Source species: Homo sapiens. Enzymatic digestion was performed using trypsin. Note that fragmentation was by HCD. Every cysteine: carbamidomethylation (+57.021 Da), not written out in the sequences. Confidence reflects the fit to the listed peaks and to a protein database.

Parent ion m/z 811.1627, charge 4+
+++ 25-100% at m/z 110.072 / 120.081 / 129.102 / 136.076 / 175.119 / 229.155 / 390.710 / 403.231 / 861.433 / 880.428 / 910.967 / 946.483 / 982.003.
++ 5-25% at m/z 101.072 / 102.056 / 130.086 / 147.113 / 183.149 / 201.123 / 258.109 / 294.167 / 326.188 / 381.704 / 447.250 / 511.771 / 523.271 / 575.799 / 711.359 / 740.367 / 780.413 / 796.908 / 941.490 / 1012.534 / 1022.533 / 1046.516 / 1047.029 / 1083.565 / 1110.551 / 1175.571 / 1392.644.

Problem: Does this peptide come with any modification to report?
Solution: No.

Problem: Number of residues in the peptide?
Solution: Number of residues: 27.

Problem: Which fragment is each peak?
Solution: y(1) +R at 175.119, y(3) +LD at 403.231, y(7) at 880.428, y(12)^2 at 740.367, y(13)^2 +L at 796.908, y(14)^2 +E at 861.433, y(15)^2 +V at 910.967, y(16)^2 +A at 946.483, y(17)^2 +A at 982.003, y(18)^2 +E at 1046.516, y(19)^2 +Q at 1110.551, b(2) +HR at 294.167, b(4) +TQ at 523.271, b(5)^2 +K at 326.188, b(6) +E at 780.413, b(6)^2 at 390.710, b(7)^2 +I at 447.250, b(8) +E at 1022.533, b(8)^2 at 511.771, b(9)^2 +Q at 575.799, b(12)^2 +EAA at 711.359, b(6)-18^2 at 381.704, int LS at 201.123, int EQ at 258.109, Q immonium at 101.072, E immonium at 102.056, H immonium at 110.072

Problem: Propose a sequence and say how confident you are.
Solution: HRTQKEIEQEAAVELSQLRDPQHDLDR
Match confidence: very strong
Other possibilities: none found

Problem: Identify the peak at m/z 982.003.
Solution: Peak at m/z 982.003, assigned y(17)^2: the last 17 residues (AAVELSQLRDPQHDLDR), charge 2+.

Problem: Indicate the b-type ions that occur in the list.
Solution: b2, b4, b5, b6, b7, b8, b9 and b12.

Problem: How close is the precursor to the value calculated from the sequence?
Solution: -0.6 ppm, based on a calculated m/z of 811.1632.

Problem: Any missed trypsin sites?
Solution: 3 found, after R2, K5 and R19.